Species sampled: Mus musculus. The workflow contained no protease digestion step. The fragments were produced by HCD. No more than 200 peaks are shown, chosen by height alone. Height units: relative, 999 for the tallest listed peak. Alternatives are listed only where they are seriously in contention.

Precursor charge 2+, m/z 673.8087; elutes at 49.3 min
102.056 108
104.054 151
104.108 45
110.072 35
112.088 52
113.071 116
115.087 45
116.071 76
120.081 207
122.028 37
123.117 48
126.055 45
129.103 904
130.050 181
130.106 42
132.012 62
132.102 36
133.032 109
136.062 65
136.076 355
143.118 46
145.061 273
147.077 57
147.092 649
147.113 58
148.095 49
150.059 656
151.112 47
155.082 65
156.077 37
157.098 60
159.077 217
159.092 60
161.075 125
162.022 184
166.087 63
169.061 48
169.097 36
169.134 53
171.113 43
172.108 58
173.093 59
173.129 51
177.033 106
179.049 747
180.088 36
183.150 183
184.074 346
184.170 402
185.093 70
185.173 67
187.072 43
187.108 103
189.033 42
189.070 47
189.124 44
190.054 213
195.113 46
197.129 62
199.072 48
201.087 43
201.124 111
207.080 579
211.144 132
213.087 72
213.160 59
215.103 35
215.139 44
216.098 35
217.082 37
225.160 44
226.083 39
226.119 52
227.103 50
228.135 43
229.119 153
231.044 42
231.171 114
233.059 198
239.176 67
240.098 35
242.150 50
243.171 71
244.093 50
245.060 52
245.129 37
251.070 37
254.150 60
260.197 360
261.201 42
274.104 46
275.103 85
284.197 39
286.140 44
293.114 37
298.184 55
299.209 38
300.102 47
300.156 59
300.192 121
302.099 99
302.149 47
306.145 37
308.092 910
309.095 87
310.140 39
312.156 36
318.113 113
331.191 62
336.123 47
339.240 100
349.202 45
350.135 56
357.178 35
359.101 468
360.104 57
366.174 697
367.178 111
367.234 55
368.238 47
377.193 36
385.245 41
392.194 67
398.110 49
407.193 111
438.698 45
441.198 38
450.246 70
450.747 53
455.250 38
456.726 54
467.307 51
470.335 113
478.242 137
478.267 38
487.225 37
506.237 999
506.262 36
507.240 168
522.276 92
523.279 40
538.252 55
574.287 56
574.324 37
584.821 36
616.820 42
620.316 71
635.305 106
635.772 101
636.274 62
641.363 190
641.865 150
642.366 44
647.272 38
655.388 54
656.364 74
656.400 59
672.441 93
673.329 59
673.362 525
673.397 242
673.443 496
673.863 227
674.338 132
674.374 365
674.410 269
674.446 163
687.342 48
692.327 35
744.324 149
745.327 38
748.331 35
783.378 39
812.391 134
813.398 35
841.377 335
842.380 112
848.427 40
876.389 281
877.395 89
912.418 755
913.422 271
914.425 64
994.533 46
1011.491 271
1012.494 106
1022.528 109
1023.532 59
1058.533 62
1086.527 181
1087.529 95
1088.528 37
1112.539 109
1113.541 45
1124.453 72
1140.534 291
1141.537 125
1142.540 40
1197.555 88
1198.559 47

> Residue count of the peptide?
Residues: 12.

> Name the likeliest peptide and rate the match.
(+42.01)-SYGRPPPDVEGM, very high

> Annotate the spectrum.
102.06 → a1
104.05 → imm M
112.09 → imm R-NH3
130.05 → b1
136.08 → imm Y
150.06 → y1
189.07 → y2-H2O
207.08 → y2
275.10 → b2-H2O
286.14 → internal-VEG
293.11 → b2
310.14 → internal-PPD
312.16 → internal-PDV
318.11 → y3-H2O
336.12 → y3
350.14 → b3
377.19 → internal-YGR
407.19 → internal-PPPD
441.20 → internal-PDVE
478.24 → a4
506.24 → b4
506.26 → internal-PPPDV
507.24 → b4 13C
538.25 → internal-PPDVE
635.31 → internal-PPPDVE
647.27 → y6
744.32 → y7
745.33 → y7 13C
841.38 → y8
842.38 → y8 13C
912.42 → b8
913.42 → b8 13C
914.43 → b8 13C2
1011.49 → b9
1012.49 → b9 13C
1112.54 → a10
1113.54 → a10 13C
1140.53 → b10
1141.54 → b10 13C
1142.54 → b10 13C2
1197.56 → b11
1198.56 → b11 13C

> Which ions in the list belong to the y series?
y1, y2, y3, y6, y7 and y8.

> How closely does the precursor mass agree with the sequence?
The error is +4.2 ppm, given a calculated m/z of 673.8059.

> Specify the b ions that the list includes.
b1, b2, b3, b4, b8, b9, b10 and b11.

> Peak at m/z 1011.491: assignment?
It is b9 at m/z 1011.491: the first 9 residues (SYGRPPPDV), charge 1+.